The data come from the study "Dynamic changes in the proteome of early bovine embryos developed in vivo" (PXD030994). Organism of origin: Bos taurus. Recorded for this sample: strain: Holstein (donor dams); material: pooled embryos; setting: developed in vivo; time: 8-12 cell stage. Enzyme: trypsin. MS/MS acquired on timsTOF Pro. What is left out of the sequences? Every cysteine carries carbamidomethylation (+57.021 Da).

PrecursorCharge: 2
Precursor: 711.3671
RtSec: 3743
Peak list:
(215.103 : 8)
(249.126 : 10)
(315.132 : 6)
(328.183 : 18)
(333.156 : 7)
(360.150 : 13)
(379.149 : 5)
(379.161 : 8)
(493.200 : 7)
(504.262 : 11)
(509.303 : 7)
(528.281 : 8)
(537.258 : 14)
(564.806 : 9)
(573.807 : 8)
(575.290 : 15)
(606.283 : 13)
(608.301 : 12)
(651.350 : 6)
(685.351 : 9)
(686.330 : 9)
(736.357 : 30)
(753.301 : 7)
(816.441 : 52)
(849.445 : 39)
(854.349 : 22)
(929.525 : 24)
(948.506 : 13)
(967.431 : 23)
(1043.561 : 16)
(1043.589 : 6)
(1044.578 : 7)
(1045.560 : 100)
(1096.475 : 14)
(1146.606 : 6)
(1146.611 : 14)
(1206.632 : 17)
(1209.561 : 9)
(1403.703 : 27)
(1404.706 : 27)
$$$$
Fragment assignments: y4 504.262, y7 +LQA 816.441, y8 +I 929.525, y9 +N 1043.561, y10 +Y 1206.632, b3 +NTY 379.161, b4 +N 493.200, b5 +I 606.283, y6-H2O 685.351, y6-NH3 686.330
Ranked matches:
- NTYNILQAELDK - high, 90%
Formula: C62H100N16O22
Calculated monoisotopic mass: 1420.7198 Da
Intensity explained: 25%
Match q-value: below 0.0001
Species: Bos taurus